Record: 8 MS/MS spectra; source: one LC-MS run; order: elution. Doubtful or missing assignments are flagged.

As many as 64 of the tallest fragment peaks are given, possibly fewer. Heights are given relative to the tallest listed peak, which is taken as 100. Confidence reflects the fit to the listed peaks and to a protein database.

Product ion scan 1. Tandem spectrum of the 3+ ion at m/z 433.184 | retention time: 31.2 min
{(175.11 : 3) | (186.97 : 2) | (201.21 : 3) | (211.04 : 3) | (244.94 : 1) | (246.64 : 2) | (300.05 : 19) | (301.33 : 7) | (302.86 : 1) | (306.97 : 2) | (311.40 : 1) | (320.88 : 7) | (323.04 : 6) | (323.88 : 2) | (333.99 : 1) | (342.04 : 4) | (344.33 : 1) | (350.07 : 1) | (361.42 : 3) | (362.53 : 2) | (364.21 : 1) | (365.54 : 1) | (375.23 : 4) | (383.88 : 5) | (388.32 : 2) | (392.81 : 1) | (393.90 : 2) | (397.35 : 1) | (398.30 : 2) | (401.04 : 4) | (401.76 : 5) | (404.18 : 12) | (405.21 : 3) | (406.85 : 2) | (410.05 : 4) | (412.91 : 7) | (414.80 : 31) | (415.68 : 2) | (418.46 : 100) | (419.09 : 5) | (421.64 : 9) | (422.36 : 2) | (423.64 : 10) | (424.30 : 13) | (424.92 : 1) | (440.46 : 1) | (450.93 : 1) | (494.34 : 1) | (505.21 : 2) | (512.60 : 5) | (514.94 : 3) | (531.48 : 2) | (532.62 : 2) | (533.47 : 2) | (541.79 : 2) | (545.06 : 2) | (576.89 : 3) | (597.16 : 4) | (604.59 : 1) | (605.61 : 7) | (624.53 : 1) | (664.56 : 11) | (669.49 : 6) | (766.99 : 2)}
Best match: C[+71.0371]GGAGGGYAPSC[+71.0371]R
Confidence in the match: moderate, 70%
Interpreted peaks: y_7-NH3++ or y_7-H2O++ = 404.18, y_7++ = 412.91

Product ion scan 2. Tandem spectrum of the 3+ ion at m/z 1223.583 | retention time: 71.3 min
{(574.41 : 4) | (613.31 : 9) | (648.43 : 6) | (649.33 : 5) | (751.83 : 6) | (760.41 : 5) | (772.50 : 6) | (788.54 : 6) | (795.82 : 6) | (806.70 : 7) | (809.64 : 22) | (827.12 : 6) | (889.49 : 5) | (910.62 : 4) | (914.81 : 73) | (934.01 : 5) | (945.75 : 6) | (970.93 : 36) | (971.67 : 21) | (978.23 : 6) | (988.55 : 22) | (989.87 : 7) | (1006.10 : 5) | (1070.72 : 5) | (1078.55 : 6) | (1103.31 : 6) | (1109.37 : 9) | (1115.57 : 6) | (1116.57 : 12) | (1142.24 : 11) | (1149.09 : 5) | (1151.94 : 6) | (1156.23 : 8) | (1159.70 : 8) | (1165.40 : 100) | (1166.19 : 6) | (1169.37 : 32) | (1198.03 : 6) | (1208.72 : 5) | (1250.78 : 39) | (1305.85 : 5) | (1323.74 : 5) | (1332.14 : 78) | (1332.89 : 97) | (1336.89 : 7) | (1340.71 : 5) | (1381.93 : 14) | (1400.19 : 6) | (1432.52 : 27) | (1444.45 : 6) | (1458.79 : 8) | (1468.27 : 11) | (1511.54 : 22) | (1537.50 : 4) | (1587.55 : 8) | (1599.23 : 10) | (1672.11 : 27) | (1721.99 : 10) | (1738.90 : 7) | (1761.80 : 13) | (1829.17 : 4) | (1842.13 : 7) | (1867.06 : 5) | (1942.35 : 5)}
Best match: NLVFSSSATVYGNPQYLPLDEAHPTGGC[+71.0371]TNPYGK
Confidence in the match: high, 90%
Interpreted peaks: b_6 = 648.43, y_14++ = 751.83, b_8-H2O = 788.54, y_15++ or y_22-NH3+++ = 809.64, b_9-H2O = 889.49, y_17++ = 914.81, y_18++ = 970.93, b_10-H2O = 988.55, y_20++ = 1116.57, y_32-H2O+++ or y_32-NH3+++ = 1142.24, y_21-H2O++ = 1156.23, y_11 or y_21++ = 1165.40, b_11 = 1169.37, b_12-H2O = 1208.72, y_23++ = 1250.78, y_24++ = 1332.14, b_13 = 1340.71, y_25++ = 1381.93, y_26++ = 1432.52, y_27-H2O++ = 1458.79, y_28++ = 1511.54, y_31++ = 1672.11, b_33++ = 1761.80

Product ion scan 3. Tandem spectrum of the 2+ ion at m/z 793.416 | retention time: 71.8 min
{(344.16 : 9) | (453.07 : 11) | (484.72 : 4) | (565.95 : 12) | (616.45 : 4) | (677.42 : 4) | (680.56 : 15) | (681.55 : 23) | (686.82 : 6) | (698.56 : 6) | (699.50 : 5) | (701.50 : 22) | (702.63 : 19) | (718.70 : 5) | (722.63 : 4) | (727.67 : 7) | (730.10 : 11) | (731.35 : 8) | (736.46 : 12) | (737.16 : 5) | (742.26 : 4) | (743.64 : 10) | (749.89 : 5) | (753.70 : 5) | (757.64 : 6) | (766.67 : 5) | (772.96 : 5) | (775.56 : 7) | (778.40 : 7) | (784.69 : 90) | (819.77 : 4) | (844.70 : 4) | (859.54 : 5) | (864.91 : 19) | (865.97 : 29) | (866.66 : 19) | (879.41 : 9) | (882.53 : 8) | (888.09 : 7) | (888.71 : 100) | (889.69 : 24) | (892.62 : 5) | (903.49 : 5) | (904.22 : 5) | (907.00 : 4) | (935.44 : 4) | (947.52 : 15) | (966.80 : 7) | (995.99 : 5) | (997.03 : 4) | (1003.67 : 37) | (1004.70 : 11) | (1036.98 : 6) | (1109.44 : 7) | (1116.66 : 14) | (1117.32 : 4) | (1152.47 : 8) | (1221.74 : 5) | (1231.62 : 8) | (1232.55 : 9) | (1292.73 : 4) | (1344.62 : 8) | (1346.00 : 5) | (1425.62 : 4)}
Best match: QLLDLDPEVEC[+71.0371]LK
Confidence in the match: high, 90%
Interpreted peaks: b_4-NH3 = 453.07, y_10++ = 616.45, b_6-H2O = 680.56, b_6-NH3 = 681.55, b_6 = 698.56, b_7-NH3 = 778.40, precursor-H2O++ = 784.69, y_7 = 888.71, y_7 iso1 = 889.69, y_8 = 1003.67, y_8 iso1 = 1004.70, y_9 = 1116.66, b_10 = 1152.47, y_10 = 1231.62, y_11 = 1344.62

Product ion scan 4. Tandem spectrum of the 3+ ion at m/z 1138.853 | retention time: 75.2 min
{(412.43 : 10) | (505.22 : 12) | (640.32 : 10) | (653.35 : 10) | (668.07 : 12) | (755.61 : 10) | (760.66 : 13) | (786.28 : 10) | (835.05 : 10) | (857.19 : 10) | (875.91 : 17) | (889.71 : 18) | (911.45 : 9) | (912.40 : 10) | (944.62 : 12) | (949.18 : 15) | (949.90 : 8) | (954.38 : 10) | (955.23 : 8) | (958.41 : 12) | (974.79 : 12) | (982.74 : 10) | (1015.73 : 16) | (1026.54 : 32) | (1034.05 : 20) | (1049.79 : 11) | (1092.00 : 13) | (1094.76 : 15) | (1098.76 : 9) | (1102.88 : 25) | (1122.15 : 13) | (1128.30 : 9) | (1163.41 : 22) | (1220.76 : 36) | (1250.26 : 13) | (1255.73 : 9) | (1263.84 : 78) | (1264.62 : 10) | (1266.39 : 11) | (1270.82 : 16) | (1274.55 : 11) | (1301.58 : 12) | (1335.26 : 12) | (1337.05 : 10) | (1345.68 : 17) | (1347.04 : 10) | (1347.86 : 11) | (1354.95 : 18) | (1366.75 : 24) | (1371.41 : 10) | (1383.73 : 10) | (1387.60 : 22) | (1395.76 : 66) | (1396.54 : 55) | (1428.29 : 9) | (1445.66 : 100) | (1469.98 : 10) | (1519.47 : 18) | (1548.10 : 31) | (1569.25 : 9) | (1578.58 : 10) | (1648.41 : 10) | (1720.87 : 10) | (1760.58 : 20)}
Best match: C[+71.0371]FGFVTYSNVEEADAAMAASPHAVDGNTVELK
Confidence in the match: high, 90%
Interpreted peaks: y_7 = 760.66, y_8 = 875.91, b_7 = 889.71, y_19++ = 949.18, b_17++ = 954.38, y_9 = 974.79, y_23++ = 1163.41, y_25++ = 1263.84, b_24++ = 1270.82, b_26-H2O++ = 1347.86, y_13 = 1366.75, y_27++ = 1395.76, y_28++ = 1445.66, b_30++ = 1578.58

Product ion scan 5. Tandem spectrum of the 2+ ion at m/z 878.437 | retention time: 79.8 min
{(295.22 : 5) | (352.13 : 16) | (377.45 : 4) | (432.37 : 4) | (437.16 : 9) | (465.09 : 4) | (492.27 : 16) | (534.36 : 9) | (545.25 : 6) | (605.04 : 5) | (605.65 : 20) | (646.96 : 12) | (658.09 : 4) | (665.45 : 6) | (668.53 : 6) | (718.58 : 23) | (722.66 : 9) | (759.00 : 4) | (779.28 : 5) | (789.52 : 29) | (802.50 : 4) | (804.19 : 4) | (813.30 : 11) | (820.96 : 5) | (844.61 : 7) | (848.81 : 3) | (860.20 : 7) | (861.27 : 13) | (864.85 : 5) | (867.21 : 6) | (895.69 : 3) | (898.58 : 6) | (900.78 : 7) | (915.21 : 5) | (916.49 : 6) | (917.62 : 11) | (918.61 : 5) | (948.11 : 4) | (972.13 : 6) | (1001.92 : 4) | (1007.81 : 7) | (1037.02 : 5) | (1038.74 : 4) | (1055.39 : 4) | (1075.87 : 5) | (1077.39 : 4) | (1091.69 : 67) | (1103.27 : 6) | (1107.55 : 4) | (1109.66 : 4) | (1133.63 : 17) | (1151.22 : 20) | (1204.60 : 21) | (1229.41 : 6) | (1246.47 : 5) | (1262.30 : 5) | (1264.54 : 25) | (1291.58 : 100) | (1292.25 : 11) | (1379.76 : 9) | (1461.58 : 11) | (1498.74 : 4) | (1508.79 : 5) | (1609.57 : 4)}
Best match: MYGISLC[+71.0371]QAILDETK
Confidence in the match: high, 90%
Interpreted peaks: b_2 = 295.22, b_3 = 352.13, y_3 = 377.45, a_4 = 437.16, b_4 = 465.09, y_4 = 492.27, b_5-H2O = 534.36, y_5 = 605.65, b_6 = 665.45, y_6 = 718.58, y_13-H2O++ = 722.66, y_7 = 789.52, y_14++ = 813.30, y_8 = 917.62, y_8 iso1 = 918.61, y_9 = 1091.69, b_10-H2O = 1133.63, y_10 = 1204.60, b_11 = 1264.54, y_11 = 1291.58, b_12 = 1379.76, y_13 = 1461.58, b_13 = 1508.79

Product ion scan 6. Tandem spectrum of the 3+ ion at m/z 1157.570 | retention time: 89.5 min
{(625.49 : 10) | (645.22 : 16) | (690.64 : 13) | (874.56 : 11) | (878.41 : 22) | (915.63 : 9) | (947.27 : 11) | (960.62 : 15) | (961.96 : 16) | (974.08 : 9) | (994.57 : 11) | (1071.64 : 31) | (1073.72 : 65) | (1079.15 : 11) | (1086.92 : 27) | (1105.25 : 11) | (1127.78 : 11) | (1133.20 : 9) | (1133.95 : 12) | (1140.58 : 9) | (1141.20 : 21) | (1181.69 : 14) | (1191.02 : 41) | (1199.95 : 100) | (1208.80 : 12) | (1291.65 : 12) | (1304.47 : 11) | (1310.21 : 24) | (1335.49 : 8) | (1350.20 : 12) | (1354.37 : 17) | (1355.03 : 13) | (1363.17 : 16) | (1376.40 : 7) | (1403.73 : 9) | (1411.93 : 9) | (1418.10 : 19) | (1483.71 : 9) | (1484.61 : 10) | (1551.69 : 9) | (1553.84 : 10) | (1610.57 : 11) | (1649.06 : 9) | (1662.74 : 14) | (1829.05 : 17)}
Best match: LVYVC[+71.0371]DPVLGDKWDGEGSMYVPEDLLPVYK
Confidence in the match: high, 90%
Interpreted peaks: b_8 = 960.62, y_9 = 1073.72, b_20-H2O++ = 1141.20, y_21++ or b_21++ = 1199.95, y_11 = 1335.49, y_24++ = 1354.37, y_25++ = 1411.93, y_13 = 1553.84, b_29++ = 1662.74

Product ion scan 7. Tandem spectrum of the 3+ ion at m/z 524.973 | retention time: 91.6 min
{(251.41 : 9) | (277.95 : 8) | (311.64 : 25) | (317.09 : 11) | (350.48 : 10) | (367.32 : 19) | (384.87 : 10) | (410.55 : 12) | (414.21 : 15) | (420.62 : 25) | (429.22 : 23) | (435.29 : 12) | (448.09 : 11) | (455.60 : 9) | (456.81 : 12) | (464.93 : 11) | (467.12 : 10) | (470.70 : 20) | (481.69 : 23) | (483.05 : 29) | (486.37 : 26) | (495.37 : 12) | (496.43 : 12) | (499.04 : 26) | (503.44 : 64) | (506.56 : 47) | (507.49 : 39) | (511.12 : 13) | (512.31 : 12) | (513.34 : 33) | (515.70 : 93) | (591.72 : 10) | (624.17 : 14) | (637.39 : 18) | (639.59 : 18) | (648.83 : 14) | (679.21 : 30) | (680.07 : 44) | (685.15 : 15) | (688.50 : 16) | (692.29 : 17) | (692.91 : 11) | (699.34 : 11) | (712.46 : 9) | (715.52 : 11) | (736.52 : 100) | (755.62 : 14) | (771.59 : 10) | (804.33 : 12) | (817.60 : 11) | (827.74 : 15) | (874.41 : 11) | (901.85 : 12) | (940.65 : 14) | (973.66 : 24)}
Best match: VNLTGTIQLLEIMK
Confidence in the match: high, 90%
Calculated mass: 1571.8957 Da; Matched intensity: 13%
Interpreted peaks: y_2 = 277.95, b_7++ = 350.48, b_8++ = 414.21, b_9++ = 470.70, y_11++ = 624.17, y_12++ = 680.07, b_7 = 699.34, y_7 = 874.41, b_9 = 940.65

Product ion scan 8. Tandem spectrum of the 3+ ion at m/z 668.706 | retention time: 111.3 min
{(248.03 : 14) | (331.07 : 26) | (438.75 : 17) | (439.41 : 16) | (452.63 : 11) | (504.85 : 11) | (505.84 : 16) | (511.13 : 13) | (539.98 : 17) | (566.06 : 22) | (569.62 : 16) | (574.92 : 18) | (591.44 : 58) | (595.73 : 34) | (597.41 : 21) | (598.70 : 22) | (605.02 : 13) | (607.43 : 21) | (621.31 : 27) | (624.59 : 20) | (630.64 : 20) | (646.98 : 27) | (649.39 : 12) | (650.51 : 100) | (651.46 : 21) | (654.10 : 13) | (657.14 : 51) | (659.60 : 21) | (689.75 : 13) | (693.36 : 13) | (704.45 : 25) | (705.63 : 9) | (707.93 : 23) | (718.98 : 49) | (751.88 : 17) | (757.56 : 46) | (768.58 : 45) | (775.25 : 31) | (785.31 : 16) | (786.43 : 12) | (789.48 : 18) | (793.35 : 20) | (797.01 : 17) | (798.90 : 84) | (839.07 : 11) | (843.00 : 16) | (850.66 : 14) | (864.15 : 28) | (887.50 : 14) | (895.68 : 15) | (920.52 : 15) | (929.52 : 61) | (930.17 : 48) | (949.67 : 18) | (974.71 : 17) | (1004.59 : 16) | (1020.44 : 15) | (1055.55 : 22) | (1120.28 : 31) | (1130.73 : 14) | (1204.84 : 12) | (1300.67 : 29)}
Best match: ITVVGVGAVGMAC[+71.0371]AISILMK
Confidence in the match: high, 90%
Interpreted peaks: y_5 = 591.44, y_11++ = 605.02, y_13++ = 689.75, y_6 = 704.45, y_6 iso1 = 705.63, b_18++ = 864.15, y_18++ = 895.68, b_19-H2O++ = 920.52, b_19++ = 929.52, y_8 = 949.67, y_9 = 1020.44, b_12 = 1055.55, b_14 = 1300.67

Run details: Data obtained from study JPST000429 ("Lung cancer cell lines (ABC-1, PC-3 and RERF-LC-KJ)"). Material from Homo sapiens was analysed. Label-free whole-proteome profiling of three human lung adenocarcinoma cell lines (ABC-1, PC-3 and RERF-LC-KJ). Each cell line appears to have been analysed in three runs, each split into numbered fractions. The sample: strain: PC-3; material: cells; health: lung adenocarcinoma. Enzyme used for proteolysis: trypsin. Precursors were fragmented using CID; instrument: LTQ Orbitrap. Fragment tolerance: 0.5 m/z.